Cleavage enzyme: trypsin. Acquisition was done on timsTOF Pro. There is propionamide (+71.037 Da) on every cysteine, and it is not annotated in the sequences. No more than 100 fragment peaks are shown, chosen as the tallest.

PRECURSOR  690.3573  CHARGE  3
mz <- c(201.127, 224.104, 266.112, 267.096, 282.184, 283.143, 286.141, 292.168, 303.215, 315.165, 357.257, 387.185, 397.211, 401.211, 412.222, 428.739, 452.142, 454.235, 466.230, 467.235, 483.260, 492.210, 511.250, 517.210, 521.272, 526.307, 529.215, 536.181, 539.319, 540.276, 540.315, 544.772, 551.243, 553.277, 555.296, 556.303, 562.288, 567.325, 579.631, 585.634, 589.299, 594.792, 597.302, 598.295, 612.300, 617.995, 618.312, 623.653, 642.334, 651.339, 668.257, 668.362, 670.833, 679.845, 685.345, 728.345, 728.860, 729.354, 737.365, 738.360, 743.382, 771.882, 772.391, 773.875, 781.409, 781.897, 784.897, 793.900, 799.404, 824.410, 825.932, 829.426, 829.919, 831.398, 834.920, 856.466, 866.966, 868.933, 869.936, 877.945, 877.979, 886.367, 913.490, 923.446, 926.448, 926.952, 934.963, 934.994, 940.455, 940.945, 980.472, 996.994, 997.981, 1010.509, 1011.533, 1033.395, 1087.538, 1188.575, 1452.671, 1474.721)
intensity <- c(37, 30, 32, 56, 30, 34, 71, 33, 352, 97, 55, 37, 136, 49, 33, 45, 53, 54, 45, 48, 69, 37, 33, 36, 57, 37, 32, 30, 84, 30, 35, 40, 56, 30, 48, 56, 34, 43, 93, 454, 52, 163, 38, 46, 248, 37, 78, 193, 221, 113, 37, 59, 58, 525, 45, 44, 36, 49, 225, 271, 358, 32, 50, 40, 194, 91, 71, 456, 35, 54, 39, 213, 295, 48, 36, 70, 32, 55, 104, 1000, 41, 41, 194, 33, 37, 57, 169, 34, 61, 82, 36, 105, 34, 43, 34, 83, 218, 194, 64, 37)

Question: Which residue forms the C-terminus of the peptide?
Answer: Residue: arginine (R).

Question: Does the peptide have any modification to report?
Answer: None to report.

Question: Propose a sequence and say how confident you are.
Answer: SLNPALDGLTCGLTSHDKR (prob. 99%)

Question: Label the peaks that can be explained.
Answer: 201.127 b2, 282.184 int PAL, 283.143 int NPA, 286.141 int LDG, 303.215 y2, 315.165 b3, 397.211 int PALD, 401.211 y3-NH3, 412.222 b4, 428.739 y7^2+, 454.235 int PALDG, 466.230 b5-NH3, 483.260 b5, 555.296 y4, 585.634 y16^3+, 594.792 y10^2+, 623.653 y17^3+, 642.334 y5, 651.339 y11^2+, 670.833 y12-H2O^2+, 679.845 y12^2+, 728.345 y13-H2O^2+, 728.860 y13-NH3^2+, 737.365 y13^2+, 743.382 y6, 784.897 y14-H2O^2+, 793.900 y14^2+, 829.426 y15^2+, 856.466 y7, 868.933 y16-H2O^2+, 877.945 y16^2+, 913.490 y8, 926.448 y17-NH3^2+, 926.952 y17-NH3^2+ isotope, 934.963 y17^2+, 1087.538 y9, 1188.575 y10